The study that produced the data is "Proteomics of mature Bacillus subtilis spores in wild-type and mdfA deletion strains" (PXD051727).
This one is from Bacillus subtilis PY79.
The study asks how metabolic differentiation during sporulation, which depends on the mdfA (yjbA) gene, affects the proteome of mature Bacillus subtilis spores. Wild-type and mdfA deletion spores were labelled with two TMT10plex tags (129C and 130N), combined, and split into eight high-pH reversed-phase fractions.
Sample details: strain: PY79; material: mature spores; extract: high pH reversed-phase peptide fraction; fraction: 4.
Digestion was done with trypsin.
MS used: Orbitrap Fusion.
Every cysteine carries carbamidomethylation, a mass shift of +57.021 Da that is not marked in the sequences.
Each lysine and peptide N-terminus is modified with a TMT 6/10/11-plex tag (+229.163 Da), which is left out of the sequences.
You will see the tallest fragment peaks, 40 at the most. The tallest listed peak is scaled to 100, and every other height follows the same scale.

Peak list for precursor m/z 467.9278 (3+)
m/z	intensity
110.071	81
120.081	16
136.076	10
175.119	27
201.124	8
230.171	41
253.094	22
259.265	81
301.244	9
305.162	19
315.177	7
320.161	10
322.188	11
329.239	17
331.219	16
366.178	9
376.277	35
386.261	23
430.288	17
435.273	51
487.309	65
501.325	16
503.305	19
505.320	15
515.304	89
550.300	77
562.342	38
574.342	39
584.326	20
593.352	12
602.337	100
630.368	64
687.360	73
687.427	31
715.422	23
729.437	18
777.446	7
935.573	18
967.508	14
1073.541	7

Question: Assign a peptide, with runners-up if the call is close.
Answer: VGESIHDIFR - 0.99

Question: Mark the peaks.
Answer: b4 602.337, b3 515.304, imm(H) 110.071, y4 550.300, y5 687.360, a3 487.309, y3 435.273, tag ion 230.171, a4 574.342, a5 687.427, y1 175.119, b2 386.261, b5 715.422, internal HD 253.094, b4-H2O 584.326, y2-NH3 305.162, b1 329.239, imm(F) 120.081, b7 967.508, y2 322.188, a1 301.244, internal IHD 366.178, internal SI 201.124, y9 1073.541

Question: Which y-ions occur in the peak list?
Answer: y1, y2, y3, y4, y5 and y9.